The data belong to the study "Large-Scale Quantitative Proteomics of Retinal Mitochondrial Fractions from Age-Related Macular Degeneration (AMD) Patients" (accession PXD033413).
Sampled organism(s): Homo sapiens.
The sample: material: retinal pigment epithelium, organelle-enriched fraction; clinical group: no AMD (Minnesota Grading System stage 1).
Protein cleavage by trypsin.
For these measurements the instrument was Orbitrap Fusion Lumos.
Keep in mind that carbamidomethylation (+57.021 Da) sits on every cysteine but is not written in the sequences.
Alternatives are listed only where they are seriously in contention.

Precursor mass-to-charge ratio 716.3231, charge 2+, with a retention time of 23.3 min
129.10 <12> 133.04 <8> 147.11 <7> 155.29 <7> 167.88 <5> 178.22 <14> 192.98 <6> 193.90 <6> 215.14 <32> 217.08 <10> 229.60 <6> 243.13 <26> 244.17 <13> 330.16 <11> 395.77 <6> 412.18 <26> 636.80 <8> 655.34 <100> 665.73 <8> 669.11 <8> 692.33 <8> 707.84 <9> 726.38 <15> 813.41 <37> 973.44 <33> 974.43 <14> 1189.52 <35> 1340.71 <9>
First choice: LESECSAPGEQPK (0.99)
Mods: only the fixed ones; Mass error: -2.2 ppm; Bond coverage: 8 of 12; Neutral mass: 1430.632 Da
Peak labels:
129.10 <12>[y1-H2O] 133.04 <8>[immonium C(cam)] 147.11 <7>[y1] 155.29 <7>[unknown] 167.88 <5>[unknown] 178.22 <14>[unknown] 192.98 <6>[unknown] 193.90 <6>[unknown] 215.14 <32>[a2] 217.08 <10>[int(ES)] 229.60 <6>[unknown] 243.13 <26>[b2] 244.17 <13>[y2] 330.16 <11>[b3] 395.77 <6>[unknown] 412.18 <26>[int(PGEQ)] 636.80 <8>[unknown] 655.34 <100>[y6] 665.73 <8>[unknown] 669.11 <8>[unknown] 692.33 <8>[unknown] 707.84 <9>[unknown] 726.38 <15>[y7] 813.41 <37>[y8] 973.44 <33>[y9] 974.43 <14>[unknown] 1189.52 <35>[y11] 1340.71 <9>[unknown]